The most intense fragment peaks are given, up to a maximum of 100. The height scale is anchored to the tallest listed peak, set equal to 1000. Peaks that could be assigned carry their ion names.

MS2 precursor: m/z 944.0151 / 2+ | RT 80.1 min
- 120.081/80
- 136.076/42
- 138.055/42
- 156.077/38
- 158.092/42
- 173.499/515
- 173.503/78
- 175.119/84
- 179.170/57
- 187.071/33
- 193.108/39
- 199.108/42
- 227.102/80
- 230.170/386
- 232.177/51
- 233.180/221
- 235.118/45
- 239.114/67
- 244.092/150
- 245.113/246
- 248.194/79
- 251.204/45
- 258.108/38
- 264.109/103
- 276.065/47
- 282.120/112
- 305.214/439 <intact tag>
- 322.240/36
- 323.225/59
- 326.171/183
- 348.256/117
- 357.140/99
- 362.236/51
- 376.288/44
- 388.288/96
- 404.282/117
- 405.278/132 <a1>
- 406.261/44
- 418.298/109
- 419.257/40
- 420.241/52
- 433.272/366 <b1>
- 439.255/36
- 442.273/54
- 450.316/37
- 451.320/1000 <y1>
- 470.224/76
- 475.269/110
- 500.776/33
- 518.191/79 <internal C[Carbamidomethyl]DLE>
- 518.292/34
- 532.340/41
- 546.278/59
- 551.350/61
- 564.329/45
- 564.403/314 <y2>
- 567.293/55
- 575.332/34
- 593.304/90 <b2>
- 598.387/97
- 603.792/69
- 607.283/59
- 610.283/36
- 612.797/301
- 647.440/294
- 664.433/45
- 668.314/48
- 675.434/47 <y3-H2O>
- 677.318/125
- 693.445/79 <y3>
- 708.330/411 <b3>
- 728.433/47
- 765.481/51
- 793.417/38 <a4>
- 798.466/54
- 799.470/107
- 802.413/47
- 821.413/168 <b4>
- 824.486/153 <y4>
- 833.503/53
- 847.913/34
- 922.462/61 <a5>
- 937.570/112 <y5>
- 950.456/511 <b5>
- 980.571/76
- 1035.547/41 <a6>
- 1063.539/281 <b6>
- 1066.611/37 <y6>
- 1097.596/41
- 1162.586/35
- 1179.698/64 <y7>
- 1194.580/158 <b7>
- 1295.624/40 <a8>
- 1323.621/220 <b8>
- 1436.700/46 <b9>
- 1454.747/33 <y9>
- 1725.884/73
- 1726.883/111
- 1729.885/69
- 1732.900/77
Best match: [TMTpro]-QC[Carbamidomethyl]DLEIMEIK[TMTpro] (confident, 99%)
Modified residues: a TMTpro tag on the N-terminus, carbamidomethylation on C2 and a TMTpro tag on K10; Calculated monoisotopic mass: 1886.0139 Da; Mass error: +1.0 ppm; Explained intensity: 43%; Bond coverage: 9 of 9; Measured neutral mass: 1886.016 Da

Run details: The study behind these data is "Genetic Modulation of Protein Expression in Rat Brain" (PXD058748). Sample origin: Rattus norvegicus. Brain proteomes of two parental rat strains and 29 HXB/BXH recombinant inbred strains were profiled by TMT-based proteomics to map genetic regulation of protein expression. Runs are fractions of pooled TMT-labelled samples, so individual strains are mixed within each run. Sample details: material: whole brain. Digested with trypsin. Fragmentation by HCD; spectra measured on Orbitrap Fusion.